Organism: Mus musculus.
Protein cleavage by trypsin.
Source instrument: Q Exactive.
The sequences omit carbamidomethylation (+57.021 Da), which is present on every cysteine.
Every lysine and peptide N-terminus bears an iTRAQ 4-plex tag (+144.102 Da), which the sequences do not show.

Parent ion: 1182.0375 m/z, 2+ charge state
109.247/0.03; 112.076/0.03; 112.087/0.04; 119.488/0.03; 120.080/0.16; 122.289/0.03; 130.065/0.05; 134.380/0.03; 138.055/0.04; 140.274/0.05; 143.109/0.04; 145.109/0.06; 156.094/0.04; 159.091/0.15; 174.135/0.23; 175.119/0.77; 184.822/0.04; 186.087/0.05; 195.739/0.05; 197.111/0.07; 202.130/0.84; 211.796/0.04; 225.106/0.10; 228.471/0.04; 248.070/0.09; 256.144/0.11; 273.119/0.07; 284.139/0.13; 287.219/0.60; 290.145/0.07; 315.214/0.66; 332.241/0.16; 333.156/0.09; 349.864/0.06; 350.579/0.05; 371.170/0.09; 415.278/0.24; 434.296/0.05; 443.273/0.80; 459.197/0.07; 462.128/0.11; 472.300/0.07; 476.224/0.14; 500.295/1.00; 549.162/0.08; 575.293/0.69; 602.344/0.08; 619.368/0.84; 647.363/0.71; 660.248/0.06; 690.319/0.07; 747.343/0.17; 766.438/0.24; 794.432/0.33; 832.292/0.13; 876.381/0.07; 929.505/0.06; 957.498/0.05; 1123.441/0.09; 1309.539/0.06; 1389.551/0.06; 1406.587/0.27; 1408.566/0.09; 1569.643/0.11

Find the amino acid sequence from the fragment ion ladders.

The neutral mass of the precursor (m/z 1182.0375, 2+) is 2362.060 Da.

y series, C-terminal end first, starting from the mass of water plus a proton (19.018):
y1 175.119: +156.101 = R
y2 290.145: +115.026 = D
y3 476.224: +186.079 = W
y4 575.293: +99.069 = V
y5 690.319: +115.026 = D
y6 747.343: +57.024 = G
y7 876.381: +129.038 = E
y9 1123.441: +247.060 = maybe C(+57.02) + S; order not shown
y10 1309.539: +186.098 = W
y11 1406.587: +97.048 = P
y12 1569.643: +163.056 = Y
MH+ - last y ion: 793.42 = an open gap

b ions in order from the N-terminus, measured from a proton (1.007):
b1 202.130: +201.123 = G with the terminal +144.10
b2 315.214: +113.084 = L/I
b3 443.273: +128.059 = Q
b4 500.295: +57.022 = G
b5 647.363: +147.068 = F
b6 794.432: +147.069 = F
b7 957.498: +163.066 = Y

That gives GLQGFFYPW<247.060>EGDVWDR; these steps do not settle the rest. L is written for L/I.

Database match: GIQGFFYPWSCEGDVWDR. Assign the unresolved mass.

The gap of 247.060 is SC[Carbamidomethyl], calculated 247.063.
Total: 2362.060 Da calculated, 2362.060 Da from the precursor.

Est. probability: 0.99
What each peak is:
112.087 immonium R-NH3
120.080 immonium F
145.109 cleaved tag
159.091 immonium W
174.135 a1
175.119 y1
186.087 int(QG)
202.130 b1
248.070 int(SC)
256.144 int(PW-CO)
273.119 y2-NH3
284.139 int(PW)
287.219 a2
290.145 y2
315.214 b2
333.156 int(QGF)
371.170 int(PWS)
415.278 a3
443.273 b3
459.197 y3-NH3
462.128 int(CEGD)
472.300 a4
476.224 y3
500.295 b4
575.293 y4
619.368 a5
647.363 b5
660.248 int(PWSCE)
690.319 y5
747.343 y6
766.438 a6
794.432 b6
876.381 y7
929.505 a7
957.498 b7
1123.441 y9
1309.539 y10
1389.551 y11-NH3
1406.587 y11
1569.643 y12